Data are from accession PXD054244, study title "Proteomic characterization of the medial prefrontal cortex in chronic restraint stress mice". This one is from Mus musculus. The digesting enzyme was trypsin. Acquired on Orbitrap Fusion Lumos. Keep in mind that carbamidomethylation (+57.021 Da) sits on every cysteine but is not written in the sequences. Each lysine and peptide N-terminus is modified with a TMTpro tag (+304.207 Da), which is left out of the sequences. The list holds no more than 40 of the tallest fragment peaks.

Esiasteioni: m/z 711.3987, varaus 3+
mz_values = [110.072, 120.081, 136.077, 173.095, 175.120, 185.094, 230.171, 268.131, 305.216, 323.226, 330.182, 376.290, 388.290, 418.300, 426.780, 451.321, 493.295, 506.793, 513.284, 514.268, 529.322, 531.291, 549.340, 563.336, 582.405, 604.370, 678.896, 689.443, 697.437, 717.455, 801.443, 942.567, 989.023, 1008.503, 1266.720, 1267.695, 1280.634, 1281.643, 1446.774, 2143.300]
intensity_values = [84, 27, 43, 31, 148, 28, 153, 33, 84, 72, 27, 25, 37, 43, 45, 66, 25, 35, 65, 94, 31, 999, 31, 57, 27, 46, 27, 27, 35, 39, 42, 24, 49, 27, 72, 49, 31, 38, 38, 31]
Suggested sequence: KDCIFTIDPSTAR
Confidence in the match: good, 90%
PTMs: only the fixed ones
Molecular formula: C81[13C]14H156N20[15N]4O28S
Backbone bonds with an ion: 5 of 12
Protein: DIS3-like exonuclease 2 (Dis3l2, Q8CI75)
Position in protein: 374-386
Species: Mus musculus
Precursor neutral mass: 2131.174 Da
Stretches of unproven order: K1-D2, F5-D8, P9-A12
Identified fragments: 175.120 y1 | 531.291 y5 | 1280.634 y11 | 426.780 b2++ | 506.793 b3++ | 563.336 b4++ | 801.443 b8++ | 330.182 y3-NH3 | 513.284 y5-H2O | 514.268 y5-NH3 | 173.095 internal TA | 185.094 internal PS | 120.081 immonium F | 305.216 cleaved tag | 1281.643 y11 iso1